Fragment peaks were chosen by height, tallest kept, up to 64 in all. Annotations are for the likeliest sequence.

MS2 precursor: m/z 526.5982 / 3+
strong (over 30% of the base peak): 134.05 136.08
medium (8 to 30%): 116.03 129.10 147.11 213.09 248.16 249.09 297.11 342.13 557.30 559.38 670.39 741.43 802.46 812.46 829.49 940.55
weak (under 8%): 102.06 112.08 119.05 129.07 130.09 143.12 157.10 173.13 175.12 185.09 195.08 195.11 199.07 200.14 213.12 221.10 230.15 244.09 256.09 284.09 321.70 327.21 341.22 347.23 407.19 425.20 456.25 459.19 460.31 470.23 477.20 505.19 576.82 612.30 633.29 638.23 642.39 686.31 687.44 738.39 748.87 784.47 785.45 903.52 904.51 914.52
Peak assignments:
ion	m/z
imm Y	136.08
y1	134.05
b8	812.46
int PDE	342.13
int PD	213.09
b6	670.39
b5	557.30
b7	741.43
b9	940.55
y1-H2O	116.03
y2	297.11
int PDEY	505.19
a8	784.47
int PD-CO	185.09
y5	638.23
int KPDE	470.23
imm E	102.06
a2	143.12
b4	456.25
b11++	576.82
int AK	200.14
b3	327.21
Candidates:
1. AVRETLAAKPDEYD | 99%
Modifications: none
Precursor error: -0.3 ppm
Matched intensity: 61%
Backbone bonds with an ion: 10 of 13
Protein: Probable fructose-bisphosphate aldolase (fbaA, P13243)
Protein's organism: Bacillus subtilis
Order not fixed by the main ion series: A1-R3, P10-D11

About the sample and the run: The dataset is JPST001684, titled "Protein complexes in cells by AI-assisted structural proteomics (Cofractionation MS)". The biological source of the sample is Bacillus subtilis subsp. subtilis str. 168. Conditions of this sample: strain: 168. Protein digestion was performed with trypsin. Acquired on Q Exactive.